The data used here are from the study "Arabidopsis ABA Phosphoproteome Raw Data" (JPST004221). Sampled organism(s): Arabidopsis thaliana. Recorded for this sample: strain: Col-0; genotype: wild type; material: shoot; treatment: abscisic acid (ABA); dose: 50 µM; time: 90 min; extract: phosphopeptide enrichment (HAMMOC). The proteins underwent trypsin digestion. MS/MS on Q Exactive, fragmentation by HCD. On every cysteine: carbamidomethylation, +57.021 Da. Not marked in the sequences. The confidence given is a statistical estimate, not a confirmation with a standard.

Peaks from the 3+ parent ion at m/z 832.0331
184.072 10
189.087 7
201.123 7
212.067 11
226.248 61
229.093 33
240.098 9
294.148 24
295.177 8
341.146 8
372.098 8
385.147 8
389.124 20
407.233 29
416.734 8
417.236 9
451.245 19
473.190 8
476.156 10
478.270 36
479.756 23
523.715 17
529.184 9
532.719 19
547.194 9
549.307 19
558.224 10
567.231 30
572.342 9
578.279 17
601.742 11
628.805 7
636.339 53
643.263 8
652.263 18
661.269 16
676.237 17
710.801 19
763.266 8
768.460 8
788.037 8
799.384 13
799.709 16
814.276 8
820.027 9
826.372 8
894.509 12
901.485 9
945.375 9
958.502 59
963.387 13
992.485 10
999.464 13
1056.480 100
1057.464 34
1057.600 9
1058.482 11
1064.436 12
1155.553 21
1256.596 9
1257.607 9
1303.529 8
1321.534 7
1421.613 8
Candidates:
* NNCSAESSLTSSTVGS[Phospho]PVSAALM[Oxidation]K 0.99
Modified residues: phosphorylation on S16 and oxidation on M23 | Chemical formula: C96H165N28O43PS2 | Monoisotopic mass: 2493.0764 Da | Explained intensity: 62% | Cleavages seen: 18 of 23 | Residues the ladder does not order: S8-L9, P17-V18, M23-K24
Fragment annotation: 294.15 y2, 407.23 y3, 478.27 y4, 549.31 y5, 636.34 y6, 416.73 y8²⁺, 999.46 y9, 1056.48 y10, 1155.55 y11, 578.28 y11²⁺, 1256.60 y12, 628.81 y12²⁺, 229.09 b2, 389.12 b3, 476.16 b4, 547.19 b5, 676.24 b6, 763.27 b7, 963.39 b9, 1064.44 b10, 572.34 y6-CH4SO, 768.46 y8-CH4SO, 901.49 y9-H3PO4, 451.25 y9-H3PO4²⁺, 958.50 y10-H3PO4, 992.49 y10-CH4SO, 479.76 y10-H3PO4²⁺, 212.07 b2-NH3, 372.10 b3-NH3, 529.18 b5-H2O, 945.38 b9-H2O, 1321.53 b13-H2O, 189.09 int(TS), 201.12 int(SL), 1257.61 y12 isotope